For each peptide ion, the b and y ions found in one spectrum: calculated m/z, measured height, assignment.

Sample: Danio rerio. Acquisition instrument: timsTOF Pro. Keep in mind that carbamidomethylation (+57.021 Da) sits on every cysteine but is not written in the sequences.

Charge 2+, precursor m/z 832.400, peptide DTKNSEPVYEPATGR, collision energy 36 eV
333.188:204 = y3
345.177:194 = b3
459.220:680 = b4
501.278:1000 = y5
546.252:117 = b5
630.321:427 = y6
675.294:379 = b6
793.384:379 = y7
871.416:505 = b8
989.505:194 = y9
1034.479:243 = b9
1118.548:233 = y10
1163.521:87 = b10
1205.580:126 = y11
1319.623:97 = y12

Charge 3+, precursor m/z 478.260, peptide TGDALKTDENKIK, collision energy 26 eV
260.197:376 = y2
274.103:346 = b3
316.192:56 = y5^2
345.140:296 = b4
373.706:93 = y6^2
388.292:506 = y3
424.230:210 = y7^2
488.277:451 = y8^2
502.335:173 = y4
544.819:259 = y9^2
580.338:376 = y10^2
586.320:198 = b6
587.291:414 = b11^2
631.377:401 = y5
637.851:1000 = y11^2
643.833:204 = b12^2
666.362:556 = y12^2
746.404:259 = y6
802.394:265 = b8
847.452:290 = y7
975.547:271 = y8

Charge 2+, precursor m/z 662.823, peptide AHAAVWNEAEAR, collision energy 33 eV
209.103:197 = b2
246.156:268 = y2
280.140:417 = b3
351.178:315 = b4
446.236:291 = y4
450.246:1000 = b5
636.325:157 = b6
689.321:488 = y6
750.368:354 = b7
875.401:315 = y7
950.448:606 = b9
974.469:94 = y8
1045.506:79 = y9
1116.543:142 = y10
1150.528:276 = b11